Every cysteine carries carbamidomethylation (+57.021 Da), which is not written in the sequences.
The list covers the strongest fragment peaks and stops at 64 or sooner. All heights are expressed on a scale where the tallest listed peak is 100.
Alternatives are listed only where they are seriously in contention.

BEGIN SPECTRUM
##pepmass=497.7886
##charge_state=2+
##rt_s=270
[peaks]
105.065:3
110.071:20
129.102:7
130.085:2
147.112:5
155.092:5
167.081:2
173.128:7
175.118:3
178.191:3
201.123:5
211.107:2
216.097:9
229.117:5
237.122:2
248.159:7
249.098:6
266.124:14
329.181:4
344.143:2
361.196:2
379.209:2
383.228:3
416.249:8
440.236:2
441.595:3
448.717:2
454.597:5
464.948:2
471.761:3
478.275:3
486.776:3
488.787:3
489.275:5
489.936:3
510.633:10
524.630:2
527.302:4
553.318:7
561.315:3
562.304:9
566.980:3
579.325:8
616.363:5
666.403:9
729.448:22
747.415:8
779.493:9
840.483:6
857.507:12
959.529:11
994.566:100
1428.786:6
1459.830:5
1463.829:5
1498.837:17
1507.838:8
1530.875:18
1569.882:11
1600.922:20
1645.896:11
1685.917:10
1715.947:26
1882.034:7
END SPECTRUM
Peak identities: y1 +K at 147.11 | y2 +T at 248.16 | y4 +PA at 416.25 | y6 +LS at 616.36 | y7 +L at 729.45 | y8 +Q at 857.51 | b2 +HQ at 266.12 | b3 +L at 379.21 | b5 +LS at 579.33 | b7 +PA at 747.42 | y1-18 at 129.10 | y1-17 at 130.09 | y8-17 at 840.48 | b2-17 at 249.10 | b3-18 at 361.20 | b5-18 at 561.32 | b5-17 at 562.30 | precursor-18^2 at 488.79 | precursor-17^2 at 489.28 | precursor at 994.57 | immonium H at 110.07
Hits:
1. HQLLSPATK - 0.99
Mods: none; Theoretical neutral mass: 993.5607 Da; Mass error: +1.9 ppm; Share of listed intensity explained: 47%; Backbone bonds with an ion: 6 of 8; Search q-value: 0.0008; Neutral mass: 993.563 Da; Residues the ladder does not order: L4-S5, P6-A7

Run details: Digested with trypsin. The spectra were recorded on Orbitrap Fusion Lumos.